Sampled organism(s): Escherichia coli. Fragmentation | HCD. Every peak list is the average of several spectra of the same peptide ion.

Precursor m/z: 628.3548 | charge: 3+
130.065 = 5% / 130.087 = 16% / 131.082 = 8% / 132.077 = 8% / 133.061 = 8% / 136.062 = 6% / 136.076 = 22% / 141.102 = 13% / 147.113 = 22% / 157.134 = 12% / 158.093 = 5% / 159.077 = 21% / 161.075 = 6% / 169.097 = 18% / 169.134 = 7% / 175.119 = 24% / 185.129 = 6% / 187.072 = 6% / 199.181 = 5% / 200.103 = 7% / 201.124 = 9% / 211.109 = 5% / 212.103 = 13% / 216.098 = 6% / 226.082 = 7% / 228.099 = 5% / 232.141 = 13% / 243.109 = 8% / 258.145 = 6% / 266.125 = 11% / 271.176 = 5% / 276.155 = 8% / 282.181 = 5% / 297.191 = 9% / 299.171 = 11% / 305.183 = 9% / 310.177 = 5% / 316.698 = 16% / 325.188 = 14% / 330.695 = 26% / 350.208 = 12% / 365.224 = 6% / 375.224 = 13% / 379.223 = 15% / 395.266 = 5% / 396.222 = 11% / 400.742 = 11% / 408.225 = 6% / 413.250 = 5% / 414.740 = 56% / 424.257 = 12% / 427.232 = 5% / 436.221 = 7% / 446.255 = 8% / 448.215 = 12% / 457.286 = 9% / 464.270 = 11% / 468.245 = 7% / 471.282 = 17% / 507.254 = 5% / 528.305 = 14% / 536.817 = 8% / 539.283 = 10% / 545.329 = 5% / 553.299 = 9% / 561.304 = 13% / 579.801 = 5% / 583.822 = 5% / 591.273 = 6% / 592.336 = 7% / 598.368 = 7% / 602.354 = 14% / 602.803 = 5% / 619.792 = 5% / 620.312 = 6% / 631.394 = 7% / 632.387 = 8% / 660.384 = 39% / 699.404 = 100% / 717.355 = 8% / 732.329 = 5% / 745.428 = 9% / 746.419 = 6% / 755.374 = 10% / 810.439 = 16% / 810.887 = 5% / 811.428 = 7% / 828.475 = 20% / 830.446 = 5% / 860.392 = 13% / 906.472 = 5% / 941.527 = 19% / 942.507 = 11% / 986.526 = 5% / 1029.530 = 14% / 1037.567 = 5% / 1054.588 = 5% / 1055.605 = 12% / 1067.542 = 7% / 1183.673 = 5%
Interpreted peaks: 699.404 (y7), 147.113 (y1), 471.282 (y4-NH3), 130.087 (y1-NH3), 810.439 (y8-NH3), 528.305 (y5-NH3), 602.354 (y6), 325.188 (int PGGI), 212.103 (int PGG), 375.224 (y3), 424.257 (int PGGIV), 350.208 (y7 2+), 299.171 (int ALN), 396.222 (int PALN), 266.125 (b2), 553.299 (int PGGIVE), 276.155 (y2), 258.145 (y2-H2O), 365.224 (int PVPA), 427.232 (int ALNQ), 130.065 (y2-NH3 2+), 1054.588 (y10), 282.181 (int PAL), 583.822 (b10-H2O 2+), 545.329 (y5), 1037.567 (y10-NH3)
First choice: HQK(+71.04)PVPALNQPGGIVEK
Assignment confidence: near certain
Modifications: propionamide on K3 | Molecular formula: C84H139N25O24 | Calculated monoisotopic mass: 1882.0425 Da | From protein: Large ribosomal subunit protein uL24 (rplX, P60624)